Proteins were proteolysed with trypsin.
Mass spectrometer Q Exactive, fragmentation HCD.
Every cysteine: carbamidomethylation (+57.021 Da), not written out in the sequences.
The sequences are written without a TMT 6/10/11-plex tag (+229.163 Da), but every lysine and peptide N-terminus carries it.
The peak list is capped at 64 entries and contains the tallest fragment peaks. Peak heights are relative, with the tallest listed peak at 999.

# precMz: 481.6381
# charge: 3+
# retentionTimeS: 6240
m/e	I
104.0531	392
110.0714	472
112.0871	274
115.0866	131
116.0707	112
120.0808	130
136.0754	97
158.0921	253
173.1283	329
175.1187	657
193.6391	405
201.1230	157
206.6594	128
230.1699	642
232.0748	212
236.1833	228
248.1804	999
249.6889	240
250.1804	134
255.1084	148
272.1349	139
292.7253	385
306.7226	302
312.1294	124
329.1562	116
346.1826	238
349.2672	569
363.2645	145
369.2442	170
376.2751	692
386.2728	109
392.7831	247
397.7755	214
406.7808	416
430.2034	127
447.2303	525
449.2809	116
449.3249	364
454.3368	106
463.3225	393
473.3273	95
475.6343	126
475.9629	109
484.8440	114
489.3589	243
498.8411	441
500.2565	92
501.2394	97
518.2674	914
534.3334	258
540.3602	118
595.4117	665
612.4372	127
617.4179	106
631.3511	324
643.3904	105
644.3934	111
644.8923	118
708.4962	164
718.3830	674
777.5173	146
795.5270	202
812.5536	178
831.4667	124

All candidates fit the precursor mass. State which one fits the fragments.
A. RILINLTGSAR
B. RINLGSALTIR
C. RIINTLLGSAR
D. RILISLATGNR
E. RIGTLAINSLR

D = RILISLATGNR. Matched b and y fragment ions: 9 for A, 4 for B, 7 for C, 17 for D and 4 for E.

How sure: secure, 99%
Fragment ions:
y1: 175.1187
y3: 346.1826
y4: 447.2303
y5: 518.2674
y6: 631.3511
y7: 718.3830
y8: 831.4667
b1: 386.2728
b1++: 193.6391
b2++: 250.1804
b3: 612.4372
b3++: 306.7226
b4++: 363.2645
b5: 812.5536
b5++: 406.7808
b6++: 463.3225
b7++: 498.8411
y1-NH3: 158.0921
y2-NH3: 272.1349
y3-NH3: 329.1562
y4-NH3: 430.2034
y5-H2O: 500.2565
y5-NH3: 501.2394
b3-NH3: 595.4117
b4-NH3: 708.4962
b5-NH3: 795.5270
b5-H2O++: 397.7755
b8-H2O++: 540.3602
prec-H2O+++: 475.6343
prec-NH3+++: 475.9629
internal IS-CO: 173.1283
internal IS: 201.1230
imm. R-NH3: 112.0871
whole tag: 230.1699